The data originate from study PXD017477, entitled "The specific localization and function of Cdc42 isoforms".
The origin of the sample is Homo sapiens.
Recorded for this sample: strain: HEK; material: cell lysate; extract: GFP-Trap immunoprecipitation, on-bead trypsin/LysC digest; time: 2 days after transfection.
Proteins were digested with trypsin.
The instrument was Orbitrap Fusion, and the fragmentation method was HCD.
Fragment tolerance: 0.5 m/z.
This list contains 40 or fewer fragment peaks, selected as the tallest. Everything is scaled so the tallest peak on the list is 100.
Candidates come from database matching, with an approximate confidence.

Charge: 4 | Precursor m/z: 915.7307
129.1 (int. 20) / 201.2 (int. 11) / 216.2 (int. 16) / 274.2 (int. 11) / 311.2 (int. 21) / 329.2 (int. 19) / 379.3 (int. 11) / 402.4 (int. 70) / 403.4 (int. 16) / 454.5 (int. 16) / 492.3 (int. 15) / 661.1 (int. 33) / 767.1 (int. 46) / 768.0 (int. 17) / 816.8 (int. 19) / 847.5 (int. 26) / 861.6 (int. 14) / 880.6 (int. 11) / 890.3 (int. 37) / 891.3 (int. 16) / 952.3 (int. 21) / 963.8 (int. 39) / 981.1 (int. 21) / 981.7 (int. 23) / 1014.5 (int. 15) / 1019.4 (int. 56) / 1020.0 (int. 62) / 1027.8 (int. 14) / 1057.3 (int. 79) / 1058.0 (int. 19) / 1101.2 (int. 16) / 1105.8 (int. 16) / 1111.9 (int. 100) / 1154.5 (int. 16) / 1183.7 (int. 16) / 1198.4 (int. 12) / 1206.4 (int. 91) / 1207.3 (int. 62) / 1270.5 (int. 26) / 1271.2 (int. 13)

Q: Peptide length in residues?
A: It has 31 residues.

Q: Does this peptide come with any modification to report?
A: Nope.

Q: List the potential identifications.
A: LSQYLDSSQVKPLFQFFVPDALNDRHPDVRK (very strong, 99%)

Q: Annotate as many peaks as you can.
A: y3 (402.4), y7 2+ (454.5), y11 2+ (661.1), y13 2+ (767.1), y14 2+ (816.8), y15 2+ (890.3), y16 2+ (963.8), y17 2+ (1027.8), y18 2+ (1101.2), y21 2+ (1270.5), y21 3+ (847.5), y25 3+ (981.1), y26 3+ (1019.4), y27 3+ (1057.3), b2 (201.2), b3 (329.2), b4 (492.3), y1-H2O (129.1), b3-H2O (311.2), y20 2+ or b21 2+ (1206.4), y3 isotope (403.4)

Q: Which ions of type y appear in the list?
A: y3, y7, y11, y13, y14, y15, y16, y17, y18, y21, y25, y26 and y27.

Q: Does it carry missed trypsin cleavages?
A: 2 missed, following R25 and R30.